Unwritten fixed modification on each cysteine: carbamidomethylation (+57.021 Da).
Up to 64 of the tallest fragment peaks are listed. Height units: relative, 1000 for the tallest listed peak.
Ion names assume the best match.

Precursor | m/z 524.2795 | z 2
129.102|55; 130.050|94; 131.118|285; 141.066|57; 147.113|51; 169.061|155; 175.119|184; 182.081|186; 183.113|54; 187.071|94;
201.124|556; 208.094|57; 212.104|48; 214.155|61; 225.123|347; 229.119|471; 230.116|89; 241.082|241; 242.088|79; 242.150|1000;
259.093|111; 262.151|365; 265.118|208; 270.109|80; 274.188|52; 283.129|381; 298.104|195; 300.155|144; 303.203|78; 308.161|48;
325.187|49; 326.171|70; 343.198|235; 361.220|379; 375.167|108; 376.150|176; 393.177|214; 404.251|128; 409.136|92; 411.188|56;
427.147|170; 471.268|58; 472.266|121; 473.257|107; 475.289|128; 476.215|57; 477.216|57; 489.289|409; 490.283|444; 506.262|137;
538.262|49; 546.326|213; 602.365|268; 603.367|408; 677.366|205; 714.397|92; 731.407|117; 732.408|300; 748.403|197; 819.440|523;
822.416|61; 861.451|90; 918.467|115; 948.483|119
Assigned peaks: 147.113 = y1+ +K | 303.203 = y3+ +GV | 404.251 = y4+ +T | 475.289 = y5+ +A | 546.326 = y6+ +A | 677.366 = y7+ +M | 748.403 = y8+ +A | 819.440 = y9+ +A | 948.483 = y10+ +E | 229.119 = b2+ +VE | 300.155 = b3+ +A | 129.102 = y1-H2O+ | 201.124 = a2+ | 212.104 = int ATG-H2O | 230.116 = int ATG | 375.167 = int MAAT
Putative peptide: VEAAMAATGVK - very strong
Modified residues: none; Molecular formula: C44H78N12O15S; Theoretical neutral mass: 1046.5430 Da; Mass error: +1.4 ppm; Bond coverage: 9 of 10

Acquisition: Taxon: Moorella thermoacetica ATCC 39073. Sample details: strain: ATCC 39073. The proteins underwent trypsin digestion. The peptide ions were fragmented by HCD; the mass spectrometer was Orbitrap Fusion Lumos.